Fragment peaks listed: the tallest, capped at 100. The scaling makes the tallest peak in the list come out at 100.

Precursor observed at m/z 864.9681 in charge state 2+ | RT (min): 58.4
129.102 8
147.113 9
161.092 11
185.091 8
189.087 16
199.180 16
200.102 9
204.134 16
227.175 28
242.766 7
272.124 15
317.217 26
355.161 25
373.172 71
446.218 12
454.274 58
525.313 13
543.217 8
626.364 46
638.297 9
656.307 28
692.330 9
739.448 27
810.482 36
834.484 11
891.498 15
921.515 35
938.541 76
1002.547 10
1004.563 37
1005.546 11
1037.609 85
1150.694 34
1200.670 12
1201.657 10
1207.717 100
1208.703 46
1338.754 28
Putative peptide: STTTMGLVQALTAHLGK [firm]
Modifications: none | Error: -1.4 ppm | Bond coverage: 14 of 16 | Species: Saccharomyces cerevisiae
Assignments:
129.102,y1-18
147.113,y1
161.092,a2
189.087,b2
200.102,internal-QA
204.134,y2
272.124,b3-18
317.217,y3
373.172,b4-18
454.274,y4
525.313,y5
626.364,y6
692.330,b7
739.448,y7
810.482,y8
921.515,y9-17
938.541,y9
1037.609,y10
1150.694,y11
1207.717,y12
1338.754,y13

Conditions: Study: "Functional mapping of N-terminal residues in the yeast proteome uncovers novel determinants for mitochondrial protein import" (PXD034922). This sample is of Saccharomyces cerevisiae origin. enzyme=trypsin. The mass spectrometer used was Q Exactive, with HCD as the fragmentation method.